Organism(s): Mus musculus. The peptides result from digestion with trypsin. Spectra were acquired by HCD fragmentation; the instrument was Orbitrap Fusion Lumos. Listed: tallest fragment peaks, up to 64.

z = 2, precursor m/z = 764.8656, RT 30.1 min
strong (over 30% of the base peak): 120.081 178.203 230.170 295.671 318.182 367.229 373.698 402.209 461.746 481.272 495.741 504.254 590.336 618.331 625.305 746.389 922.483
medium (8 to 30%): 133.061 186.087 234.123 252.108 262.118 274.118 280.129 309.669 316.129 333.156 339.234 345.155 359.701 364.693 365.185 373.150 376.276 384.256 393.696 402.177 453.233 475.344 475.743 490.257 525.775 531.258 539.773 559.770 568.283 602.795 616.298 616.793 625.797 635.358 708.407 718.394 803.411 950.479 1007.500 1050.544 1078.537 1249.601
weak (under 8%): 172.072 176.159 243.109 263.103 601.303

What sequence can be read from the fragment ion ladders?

With a charge of 2+, the precursor at m/z 764.8656 amounts to 1527.717 Da as a neutral molecule.

The b ladder begins at 1.007 (a proton) and is read from the N-terminus:
b1 367.229: +366.222 = H with the terminal +229.16
b2 481.272: +114.043 = N
b3 618.331: +137.059 = H
b4 746.389: +128.058 = Q
b5 803.411: +57.022 = G
b6 950.479: +147.068 = F
b7 1007.500: +57.021 = G
b8 1078.537: +71.037 = A
b10 1249.601: +171.064 = possibly G + N (order not shown)
Final b -> MH+ less water: 261.11 = possibly F + N (order not shown)

What the steps support is (+229.16)-HNHQGFGA[171.064 Da][261.11 Da]; they leave the rest open.

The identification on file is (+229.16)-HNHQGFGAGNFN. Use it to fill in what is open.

- GN: calculated 171.064, observed 171.064
- FN: calculated 261.111, observed 261.11
Calculated mass 1527.717 Da; observed 1527.717 Da.

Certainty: near certain
Peaks accounted for: 120.081 is imm F; 133.061 is y1; 172.072 is internal GN; 186.087 is internal QG; 230.170 is whole tag; 243.109 is internal AGN; 252.108 is internal NH; 262.118 is y2-H2O; 263.103 is y2-NH3; 280.129 is y2; 333.156 is internal QGF; 339.234 is a1; 367.229 is b1; 475.743 is b6^2+; 481.272 is b2; 495.741 is b7-NH3^2+; 504.254 is b7^2+; 531.258 is b8-NH3^2+; 539.773 is b8^2+; 559.770 is b9-NH3^2+; 568.283 is b9^2+; 590.336 is a3; 601.303 is b3-NH3; 616.298 is b10-H2O^2+; 616.793 is b10-NH3^2+; 618.331 is b3; 625.305 is b10^2+; 718.394 is a4; 746.389 is b4; 803.411 is b5; 922.483 is a6; 950.479 is b6; 1007.500 is b7; 1050.544 is a8; 1078.537 is b8; 1249.601 is b10